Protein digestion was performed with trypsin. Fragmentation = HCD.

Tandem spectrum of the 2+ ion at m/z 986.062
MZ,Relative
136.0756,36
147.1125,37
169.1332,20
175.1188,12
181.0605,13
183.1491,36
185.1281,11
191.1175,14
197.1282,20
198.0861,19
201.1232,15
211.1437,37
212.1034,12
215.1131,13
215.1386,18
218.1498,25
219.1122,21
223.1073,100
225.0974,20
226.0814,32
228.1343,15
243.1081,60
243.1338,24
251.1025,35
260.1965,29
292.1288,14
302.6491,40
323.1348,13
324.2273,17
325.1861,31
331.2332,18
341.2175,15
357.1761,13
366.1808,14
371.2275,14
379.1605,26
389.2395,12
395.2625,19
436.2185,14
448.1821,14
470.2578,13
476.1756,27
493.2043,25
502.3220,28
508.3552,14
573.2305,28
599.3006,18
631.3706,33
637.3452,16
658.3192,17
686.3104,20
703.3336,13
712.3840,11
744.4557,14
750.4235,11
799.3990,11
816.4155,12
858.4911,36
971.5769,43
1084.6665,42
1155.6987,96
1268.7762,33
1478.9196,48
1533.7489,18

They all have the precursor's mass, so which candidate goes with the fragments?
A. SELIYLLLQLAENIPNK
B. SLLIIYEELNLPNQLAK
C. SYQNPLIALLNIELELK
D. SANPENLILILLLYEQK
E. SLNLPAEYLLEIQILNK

SYQNPLIALLNIELELK, labeled C.

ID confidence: 0.99
Peak identities: 223.1073 (a2); 1155.6987 (y10); 243.1081 (int(QN)); 1478.9196 (y13); 971.5769 (y8); 1084.6665 (y9); 147.1125 (y1); 211.1437 (int(PL)); 183.1491 (int(PL-CO)); 136.0756 (imm Y); 858.4911 (y7); 251.1025 (b2); 1268.7762 (y11); 631.3706 (y5); 325.1861 (int(NPL)); 260.1965 (y2); 573.2305 (b5-NH3); 502.3220 (y4); 476.1756 (b4-NH3); 379.1605 (b3); 493.2043 (b4); 243.1338 (int(IE)); 686.3104 (b6-NH3); 395.2625 (int(PLIA)); 215.1386 (int(IE-CO)); 324.2273 (int(PLI)); 341.2175 (int(LLN)); 228.1343 (int(LN)); 744.4557 (y6); 292.1288 (int(YQ)); 371.2275 (y3-H2O); 703.3336 (b6); 215.1131 (int(QN-CO)); 357.1761 (int(NIE)); 470.2578 (int(LNIE)); 389.2395 (y3); 212.1034 (int(NP)); 799.3990 (b7-NH3); 185.1281 (int(IA))